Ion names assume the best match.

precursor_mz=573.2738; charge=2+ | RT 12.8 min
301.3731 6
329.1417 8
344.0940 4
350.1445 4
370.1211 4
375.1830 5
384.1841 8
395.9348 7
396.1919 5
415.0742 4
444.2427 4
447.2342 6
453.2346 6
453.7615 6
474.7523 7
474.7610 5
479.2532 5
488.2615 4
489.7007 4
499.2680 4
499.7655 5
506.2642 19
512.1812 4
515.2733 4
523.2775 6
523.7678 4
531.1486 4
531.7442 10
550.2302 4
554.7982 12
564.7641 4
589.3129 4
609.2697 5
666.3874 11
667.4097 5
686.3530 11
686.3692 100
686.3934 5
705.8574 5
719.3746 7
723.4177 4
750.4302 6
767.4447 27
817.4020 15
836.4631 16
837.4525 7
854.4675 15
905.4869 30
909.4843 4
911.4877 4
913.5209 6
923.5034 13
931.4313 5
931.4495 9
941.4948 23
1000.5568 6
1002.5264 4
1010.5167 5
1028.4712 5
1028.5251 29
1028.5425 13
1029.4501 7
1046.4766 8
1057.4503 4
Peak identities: {"329.1417": "b3", "564.7641": "prec-17^2", "589.3129": "y5", "686.3692": "y6", "817.4020": "y7", "931.4495": "y8", "1028.4712": "y9-18", "1029.4501": "y9-17", "1046.4766": "y9"}
Sequences that fit: {"VDNMPAEIEK": 0.99}
PTMs: none
Error: -9.1 ppm
Share of listed intensity explained: 27%
Bond coverage: 5 of 9
Source protein: Glutamyl-tRNA(Gln) amidotransferase subunit A (gatA, Q9A5L0)
Protein positions: 272-281
Measured neutral mass: 1144.533 Da
Residues whose order the peaks leave open: A6-K10

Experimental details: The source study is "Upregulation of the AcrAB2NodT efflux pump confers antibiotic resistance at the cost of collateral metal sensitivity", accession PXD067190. In terms of species, the sample is from Caulobacter vibrioides. The protease here was trypsin. The measurements were made on timsTOF Pro.